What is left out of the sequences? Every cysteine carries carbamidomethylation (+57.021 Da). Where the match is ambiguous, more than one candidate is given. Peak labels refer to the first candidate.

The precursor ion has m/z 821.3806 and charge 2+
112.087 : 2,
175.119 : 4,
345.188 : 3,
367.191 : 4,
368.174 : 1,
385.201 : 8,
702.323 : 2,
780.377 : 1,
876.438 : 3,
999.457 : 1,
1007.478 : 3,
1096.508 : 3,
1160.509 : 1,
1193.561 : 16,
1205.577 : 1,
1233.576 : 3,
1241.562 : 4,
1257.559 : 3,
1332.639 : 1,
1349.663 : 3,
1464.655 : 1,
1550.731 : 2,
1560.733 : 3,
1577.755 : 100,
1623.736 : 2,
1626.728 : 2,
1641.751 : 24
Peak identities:
  112.09 imm. R-NH3
  175.12 y1
  345.19 y3-CH4SO
  367.19 b3-H2O
  368.17 b3-NH3
  385.20 b3
  702.32 y6-CH4SO
  876.44 b8
  999.46 y9-CH4SO
  1007.48 b9
  1096.51 y10-CH4SO
  1160.51 y10
  1193.56 y11-CH4SO
  1205.58 a11
  1233.58 b11
  1257.56 y11
  1349.66 y12-CH4SO
  1641.75 precursor
What it could be:
#1 MPRPPPAEMPESM(ox)R (strong, 90%)
Elemental formula: C68H112N20O21S3
Theoretical neutral mass: 1640.7473 Da
Mass error: -0.4 ppm
Explained intensity: 42%
Bond coverage: 6 of 13
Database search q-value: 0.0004

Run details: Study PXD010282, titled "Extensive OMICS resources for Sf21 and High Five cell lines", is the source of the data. Species in the dataset: Spodoptera frugiperda and Trichoplusia ni. Sample details: strain: Sf21; material: cells; extract: tryptic peptides, high pH reversed-phase prefractionated; method: MaxQuant Andromeda peak list, HCD FTMS. Proteolytic enzyme: trypsin. Note that fragments of known charge are reported as if singly charged.